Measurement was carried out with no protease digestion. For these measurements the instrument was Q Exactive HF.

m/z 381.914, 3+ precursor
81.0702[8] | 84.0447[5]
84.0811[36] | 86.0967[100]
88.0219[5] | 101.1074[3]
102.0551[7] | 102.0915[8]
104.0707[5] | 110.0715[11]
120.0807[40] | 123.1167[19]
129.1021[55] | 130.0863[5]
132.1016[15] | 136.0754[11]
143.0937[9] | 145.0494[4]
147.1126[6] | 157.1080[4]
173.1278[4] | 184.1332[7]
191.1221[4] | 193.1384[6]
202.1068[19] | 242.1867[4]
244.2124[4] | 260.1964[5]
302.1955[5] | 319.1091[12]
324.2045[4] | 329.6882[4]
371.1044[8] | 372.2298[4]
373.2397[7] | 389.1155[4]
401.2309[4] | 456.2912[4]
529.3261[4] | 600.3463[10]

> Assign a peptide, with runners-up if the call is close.
RMLKEILKI, near certain, 99%

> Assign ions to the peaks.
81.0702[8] [unassigned] | 84.0447[5] [imm. E-H2O]
84.0811[36] [imm. K-NH3] | 86.0967[100] [imm. L/I]
88.0219[5] [unassigned] | 101.1074[3] [imm. K]
102.0551[7] [imm. E] | 102.0915[8] [unassigned]
104.0707[5] [unassigned] | 110.0715[11] [unassigned]
120.0807[40] [unassigned] | 123.1167[19] [unassigned]
129.1021[55] [unassigned] | 130.0863[5] [unassigned]
132.1016[15] [y1] | 136.0754[11] [unassigned]
143.0937[9] [unassigned] | 145.0494[4] [unassigned]
147.1126[6] [unassigned] | 157.1080[4] [unassigned]
173.1278[4] [unassigned] | 184.1332[7] [unassigned]
191.1221[4] [unassigned] | 193.1384[6] [unassigned]
202.1068[19] [unassigned] | 242.1867[4] [y2-H2O]
244.2124[4] [unassigned] | 260.1964[5] [y2]
302.1955[5] [unassigned] | 319.1091[12] [unassigned]
324.2045[4] [unassigned] | 329.6882[4] [b5²⁺]
371.1044[8] [unassigned] | 372.2298[4] [unassigned]
373.2397[7] [a3] | 389.1155[4] [unassigned]
401.2309[4] [b3] | 456.2912[4] [unassigned]
529.3261[4] [b4] | 600.3463[10] [unassigned]

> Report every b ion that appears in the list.
b3, b4 and b5.